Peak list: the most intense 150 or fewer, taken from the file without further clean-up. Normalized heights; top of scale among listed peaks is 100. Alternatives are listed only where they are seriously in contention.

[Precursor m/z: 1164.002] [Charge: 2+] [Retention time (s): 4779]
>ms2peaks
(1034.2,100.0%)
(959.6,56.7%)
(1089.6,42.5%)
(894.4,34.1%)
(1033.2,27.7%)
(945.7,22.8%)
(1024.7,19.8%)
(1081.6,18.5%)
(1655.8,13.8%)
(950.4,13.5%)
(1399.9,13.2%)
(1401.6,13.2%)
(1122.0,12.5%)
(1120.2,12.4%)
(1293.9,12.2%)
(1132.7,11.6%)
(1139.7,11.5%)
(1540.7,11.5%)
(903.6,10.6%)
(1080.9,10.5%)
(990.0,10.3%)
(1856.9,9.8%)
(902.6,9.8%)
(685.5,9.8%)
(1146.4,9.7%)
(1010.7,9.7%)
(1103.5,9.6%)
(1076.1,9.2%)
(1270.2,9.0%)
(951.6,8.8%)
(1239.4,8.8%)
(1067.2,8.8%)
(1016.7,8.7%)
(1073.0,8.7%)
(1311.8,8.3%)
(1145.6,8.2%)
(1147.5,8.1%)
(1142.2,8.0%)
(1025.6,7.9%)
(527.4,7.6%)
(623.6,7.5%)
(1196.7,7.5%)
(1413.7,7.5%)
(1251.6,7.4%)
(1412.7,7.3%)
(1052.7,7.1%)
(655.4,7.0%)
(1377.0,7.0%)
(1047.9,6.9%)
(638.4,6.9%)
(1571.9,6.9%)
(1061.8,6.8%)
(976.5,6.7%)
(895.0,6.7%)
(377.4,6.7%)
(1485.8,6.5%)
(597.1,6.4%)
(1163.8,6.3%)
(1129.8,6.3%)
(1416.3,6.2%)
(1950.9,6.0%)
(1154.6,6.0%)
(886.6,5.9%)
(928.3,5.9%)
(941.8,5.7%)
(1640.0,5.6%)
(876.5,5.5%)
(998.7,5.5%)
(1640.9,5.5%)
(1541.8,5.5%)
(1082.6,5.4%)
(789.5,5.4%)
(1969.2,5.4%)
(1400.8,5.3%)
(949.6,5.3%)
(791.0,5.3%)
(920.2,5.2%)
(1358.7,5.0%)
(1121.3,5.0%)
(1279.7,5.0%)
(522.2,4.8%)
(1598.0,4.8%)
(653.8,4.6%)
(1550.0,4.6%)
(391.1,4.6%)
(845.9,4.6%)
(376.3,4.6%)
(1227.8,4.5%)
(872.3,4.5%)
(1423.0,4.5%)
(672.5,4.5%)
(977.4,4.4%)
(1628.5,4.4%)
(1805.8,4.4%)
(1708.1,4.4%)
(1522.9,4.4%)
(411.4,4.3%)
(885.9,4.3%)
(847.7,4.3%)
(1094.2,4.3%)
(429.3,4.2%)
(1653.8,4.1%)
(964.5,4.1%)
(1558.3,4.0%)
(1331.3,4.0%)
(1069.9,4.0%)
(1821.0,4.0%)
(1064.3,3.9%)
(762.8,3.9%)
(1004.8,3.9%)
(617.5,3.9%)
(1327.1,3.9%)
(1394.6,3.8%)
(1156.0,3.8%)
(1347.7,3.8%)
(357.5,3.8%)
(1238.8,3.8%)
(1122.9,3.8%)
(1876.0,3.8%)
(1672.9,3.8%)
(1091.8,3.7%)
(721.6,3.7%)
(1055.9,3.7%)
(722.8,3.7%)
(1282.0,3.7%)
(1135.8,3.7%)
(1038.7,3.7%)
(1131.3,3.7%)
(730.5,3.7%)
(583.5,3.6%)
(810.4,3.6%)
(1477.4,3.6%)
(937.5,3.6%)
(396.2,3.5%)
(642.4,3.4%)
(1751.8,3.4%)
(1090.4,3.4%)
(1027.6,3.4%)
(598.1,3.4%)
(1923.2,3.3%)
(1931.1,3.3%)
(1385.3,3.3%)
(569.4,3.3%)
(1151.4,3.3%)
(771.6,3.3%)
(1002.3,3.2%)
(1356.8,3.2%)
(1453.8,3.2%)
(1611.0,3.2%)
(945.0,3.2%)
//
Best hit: LFPNSLDQTDMHGDSEYNIM
ID confidence: 0.99
Mods: none
Explained intensity: 29%
Bond coverage: 12 of 19
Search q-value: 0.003
Protein: Calreticulin (CALR, P27797)
Protein positions: 112-131
Protein's organism: Homo sapiens
Termini: one end was not made by the enzyme
Stretches of unproven order: L1-F2, P3-L6, M11-H12, G13-D14, S15-E16
Assigned peaks:
377.4	y3
1196.7	y10
1311.8	y11
1412.7	y12
1540.7	y13
1655.8	y14
1034.2	y18(2+)
672.5	b6
1016.7	b9
1399.9	b12
1571.9	b14
894.4	b16(2+)
1950.9	b17
1033.2	b18(2+)
1089.6	b19(2+)
1751.8	y15-NH3
655.4	b6-NH3
998.7	b9-H2O
1400.8	b12 iso1
1413.7	y12 iso1
1541.8	y13 iso1

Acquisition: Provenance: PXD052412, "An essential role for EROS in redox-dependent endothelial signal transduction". Organism: Homo sapiens. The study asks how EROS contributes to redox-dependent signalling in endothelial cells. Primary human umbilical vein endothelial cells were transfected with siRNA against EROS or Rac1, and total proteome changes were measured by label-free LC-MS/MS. Sample conditions: strain: HUVEC; material: cells. The protein sample was treated with trypsin for digestion. These are CID spectra acquired on LTQ Orbitrap Elite. Expect fragment mass errors of up to 0.5 m/z.